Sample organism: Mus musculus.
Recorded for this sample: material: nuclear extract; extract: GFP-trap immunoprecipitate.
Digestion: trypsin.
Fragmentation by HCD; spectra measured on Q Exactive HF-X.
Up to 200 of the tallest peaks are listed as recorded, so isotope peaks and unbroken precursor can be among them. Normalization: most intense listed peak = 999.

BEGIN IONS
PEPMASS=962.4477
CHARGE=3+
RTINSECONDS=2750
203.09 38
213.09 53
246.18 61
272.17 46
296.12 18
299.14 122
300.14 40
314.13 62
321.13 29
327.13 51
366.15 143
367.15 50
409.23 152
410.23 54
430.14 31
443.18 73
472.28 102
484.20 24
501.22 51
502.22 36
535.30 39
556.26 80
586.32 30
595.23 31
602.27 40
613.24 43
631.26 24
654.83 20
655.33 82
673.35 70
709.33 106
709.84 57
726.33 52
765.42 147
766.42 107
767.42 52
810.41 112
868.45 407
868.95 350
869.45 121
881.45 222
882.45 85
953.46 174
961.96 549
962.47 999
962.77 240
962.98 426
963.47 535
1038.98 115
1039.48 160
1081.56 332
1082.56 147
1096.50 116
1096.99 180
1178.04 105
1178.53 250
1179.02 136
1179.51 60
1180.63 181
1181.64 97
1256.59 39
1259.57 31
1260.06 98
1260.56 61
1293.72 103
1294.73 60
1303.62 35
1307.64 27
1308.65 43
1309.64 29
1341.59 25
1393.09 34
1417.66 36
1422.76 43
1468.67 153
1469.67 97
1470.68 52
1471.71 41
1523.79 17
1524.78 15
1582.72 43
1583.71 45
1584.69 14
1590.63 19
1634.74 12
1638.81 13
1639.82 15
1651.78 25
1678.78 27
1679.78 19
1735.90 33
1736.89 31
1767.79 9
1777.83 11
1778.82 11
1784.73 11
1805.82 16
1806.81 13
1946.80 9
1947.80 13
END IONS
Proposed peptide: AMRENPYANAGKNPDEVSYAGDNFVR (60%)
Observed mass: 2884.321 Da
What each peak is: 203.09 = b2, 535.30 = y4, 602.27 = b5, 709.33 = b13++, 709.84 = b13++ M+1, 726.33 = y13-NH3++, 1256.59 = y11, 1303.62 = b12, 1417.66 = b13, 1468.67 = y13, 1469.67 = y13 M+1, 1470.68 = y13 M+2, 1582.72 = y14, 1583.71 = y14 M+1
Looks chimeric with: VCYYYDGDVGNYYYGQGHPMKPHR (3+), giving 366.15 = b3, 409.23 = y3, 765.42 = y6, 1307.64 = y11